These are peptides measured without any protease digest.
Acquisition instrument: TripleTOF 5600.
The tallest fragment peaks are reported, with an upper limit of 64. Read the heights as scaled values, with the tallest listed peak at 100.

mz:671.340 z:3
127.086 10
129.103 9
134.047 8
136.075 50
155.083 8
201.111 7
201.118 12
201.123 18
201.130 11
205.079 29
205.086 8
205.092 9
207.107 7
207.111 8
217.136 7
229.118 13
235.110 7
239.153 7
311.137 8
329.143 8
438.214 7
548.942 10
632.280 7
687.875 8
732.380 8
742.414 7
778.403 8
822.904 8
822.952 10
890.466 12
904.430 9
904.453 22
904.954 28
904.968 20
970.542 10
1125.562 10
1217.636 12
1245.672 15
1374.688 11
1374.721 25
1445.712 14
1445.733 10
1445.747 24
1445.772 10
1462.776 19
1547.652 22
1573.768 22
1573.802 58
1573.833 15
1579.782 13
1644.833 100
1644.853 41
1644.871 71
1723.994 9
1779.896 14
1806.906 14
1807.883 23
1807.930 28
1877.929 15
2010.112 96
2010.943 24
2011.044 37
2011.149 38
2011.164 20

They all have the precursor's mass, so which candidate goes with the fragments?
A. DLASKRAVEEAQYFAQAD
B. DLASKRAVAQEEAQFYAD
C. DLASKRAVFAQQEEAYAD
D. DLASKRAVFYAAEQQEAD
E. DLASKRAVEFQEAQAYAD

Answer: E
Counting the matched b and y ions gives 7 for A, 8 for B, 9 for C, 6 for D and 14 for E.

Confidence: 0.99
Peak labels:
m/z 134.047: y1
m/z 136.075: immonium Y
m/z 201.123: a2
m/z 205.079: y2
m/z 229.118: b2
m/z 311.137: int(QEA-H2O)
m/z 329.143: int(QEA)
m/z 687.875: b12++
m/z 742.414: b7
m/z 778.403: b14-H2O++
m/z 822.904: b15++
m/z 904.453: b16++
m/z 904.954: b16++ M+1
m/z 904.968: b16++ M+1
m/z 970.542: b9
m/z 1245.672: b11
m/z 1374.688: b12
m/z 1445.733: b13
m/z 1573.802: b14
m/z 1644.833: b15
m/z 1779.896: a16
m/z 1807.883: b16